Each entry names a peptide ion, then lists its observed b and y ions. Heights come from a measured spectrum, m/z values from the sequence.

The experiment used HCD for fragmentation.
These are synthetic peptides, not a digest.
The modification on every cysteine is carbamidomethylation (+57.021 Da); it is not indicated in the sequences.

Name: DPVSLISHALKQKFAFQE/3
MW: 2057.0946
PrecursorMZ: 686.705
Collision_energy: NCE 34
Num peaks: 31
148.060 22 y1
213.087 100 b2
276.119 23 y2
312.155 56 b3
399.187 24 b4
423.187 14 y3
425.227 5 b8^2
460.745 3 b9^2
512.271 6 b5
513.274 4 y8^2
581.335 2 b11^2
605.335 4 y10^2
625.356 3 b6
641.293 4 y5
673.864 11 y11^2
717.380 19 y12^2
769.388 7 y6
773.922 25 y13^2
782.946 1 b14^2
818.464 3 b15^2
830.464 20 y14^2
873.981 92 y15^2
891.999 4 b16^2
897.446 6 y7
920.484 3 b9
923.515 27 y16^2
956.028 2 b17^2
1025.542 8 y8
1033.568 2 b10
1138.625 5 y9
1209.663 4 y10

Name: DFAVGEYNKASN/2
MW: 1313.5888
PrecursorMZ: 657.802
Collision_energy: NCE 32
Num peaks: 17
133.061 13 y1
220.093 8 y2
263.103 97 b2
334.140 100 b3
419.225 11 y4
433.208 5 b4
490.230 2 b5
491.235 1 y9^2
533.268 11 y5
619.272 1 b6
696.331 15 y6
825.374 5 y7
882.395 43 y8
981.464 12 y9
1052.501 5 y10
1095.510 3 b10
1182.543 2 b11

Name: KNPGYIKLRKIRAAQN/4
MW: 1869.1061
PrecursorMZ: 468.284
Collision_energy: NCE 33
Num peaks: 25
133.061 50 y1
243.145 19 b2
261.119 9 y2
397.219 19 b4
478.791 3 y8^2
489.981 9 b12^3
491.972 3 y12^3
510.979 3 y13^3
513.660 9 b13^3
535.333 26 y9^2
535.827 14 b9^2
537.339 27 b14^3
543.330 100 y14^3
560.283 26 b5
580.025 21 b15^3
581.344 11 y15^3
599.381 74 y10^2
599.875 39 b10^2
655.923 31 y11^2
734.467 19 b12^2
737.454 17 y12^2
765.965 40 y13^2
800.474 3 y7
805.504 16 b14^2
814.491 6 y14^2

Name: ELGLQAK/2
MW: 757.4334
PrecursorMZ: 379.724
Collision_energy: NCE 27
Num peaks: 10
147.113 9 y1
218.150 24 y2
230.150 1 y4^2
243.134 2 b2
258.661 3 y5^2
315.203 3 y6^2
346.208 26 y3
459.293 9 y4
516.314 100 y5
629.398 4 y6

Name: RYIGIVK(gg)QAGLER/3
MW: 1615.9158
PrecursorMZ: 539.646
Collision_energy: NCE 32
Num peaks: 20
175.119 23 y1
304.162 9 y2
320.172 3 b2
337.185 1 y6^2
417.246 5 y3
433.256 6 b3
458.254 16 y7^2
472.787 6 b7^2
474.267 67 y4
490.277 29 b4
507.788 9 y8^2
536.817 2 b8^2
545.304 100 y5
572.335 2 b9^2
603.361 74 b5
673.363 78 y6
702.430 79 b6
915.501 27 y7
944.568 8 b7
1014.569 5 y8

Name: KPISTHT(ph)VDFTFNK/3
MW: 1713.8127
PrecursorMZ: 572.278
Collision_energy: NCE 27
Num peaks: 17
147.113 31 y1
226.155 10 b2
261.156 19 y2
332.692 21 b6^2
408.224 9 y3
423.199 12 b7^2
509.272 14 y4
530.247 29 b9^2
654.305 14 b11^2
656.340 25 y5
664.378 16 b6
688.798 15 y11^2
727.839 17 b12^2
771.367 54 y6
784.861 16 b13^2
793.866 100 y13^2
870.436 14 y7